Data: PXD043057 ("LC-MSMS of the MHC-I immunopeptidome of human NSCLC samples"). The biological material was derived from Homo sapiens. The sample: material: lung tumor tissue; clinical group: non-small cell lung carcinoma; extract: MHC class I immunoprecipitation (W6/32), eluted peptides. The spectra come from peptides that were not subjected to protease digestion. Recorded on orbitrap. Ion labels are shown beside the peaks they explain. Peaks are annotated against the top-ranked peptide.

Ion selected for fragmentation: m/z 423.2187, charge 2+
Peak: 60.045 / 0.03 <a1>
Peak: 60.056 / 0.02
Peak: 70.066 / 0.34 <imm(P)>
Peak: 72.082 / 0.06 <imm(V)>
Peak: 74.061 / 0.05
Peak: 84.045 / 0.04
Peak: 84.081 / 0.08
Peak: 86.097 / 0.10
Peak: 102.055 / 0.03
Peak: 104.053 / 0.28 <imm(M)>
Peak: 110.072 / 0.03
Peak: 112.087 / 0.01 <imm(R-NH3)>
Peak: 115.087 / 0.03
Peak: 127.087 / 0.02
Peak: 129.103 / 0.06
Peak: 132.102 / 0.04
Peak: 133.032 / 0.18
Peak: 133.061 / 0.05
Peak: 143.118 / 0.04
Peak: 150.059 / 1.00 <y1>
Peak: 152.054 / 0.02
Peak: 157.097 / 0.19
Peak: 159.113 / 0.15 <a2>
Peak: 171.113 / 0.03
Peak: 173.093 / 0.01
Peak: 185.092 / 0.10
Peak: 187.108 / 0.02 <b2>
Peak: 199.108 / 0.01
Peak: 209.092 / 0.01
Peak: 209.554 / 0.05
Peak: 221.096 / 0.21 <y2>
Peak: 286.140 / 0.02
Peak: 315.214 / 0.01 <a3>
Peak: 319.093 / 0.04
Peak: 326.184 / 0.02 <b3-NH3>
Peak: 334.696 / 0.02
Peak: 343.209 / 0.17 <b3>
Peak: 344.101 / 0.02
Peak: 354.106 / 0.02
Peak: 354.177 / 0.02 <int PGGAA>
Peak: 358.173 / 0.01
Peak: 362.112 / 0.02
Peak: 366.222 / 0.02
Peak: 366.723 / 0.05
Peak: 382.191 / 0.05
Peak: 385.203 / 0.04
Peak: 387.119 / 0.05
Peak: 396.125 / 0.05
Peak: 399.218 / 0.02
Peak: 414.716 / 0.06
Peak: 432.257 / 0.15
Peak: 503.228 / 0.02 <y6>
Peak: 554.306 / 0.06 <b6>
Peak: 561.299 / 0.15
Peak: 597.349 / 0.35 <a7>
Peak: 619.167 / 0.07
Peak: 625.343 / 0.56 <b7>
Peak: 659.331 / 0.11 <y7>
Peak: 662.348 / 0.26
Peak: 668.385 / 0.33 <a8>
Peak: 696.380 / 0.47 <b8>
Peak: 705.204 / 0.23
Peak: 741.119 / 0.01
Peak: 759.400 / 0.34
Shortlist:
#1 SVRPGGAAM (prob. 99%)
Modifications: none
Calculated mass: 844.4225 Da
Share of listed intensity explained: 59%
Species: Homo sapiens
Neutral mass: 844.423 Da
Order not shown by the fragments: S1-V2, P4-G6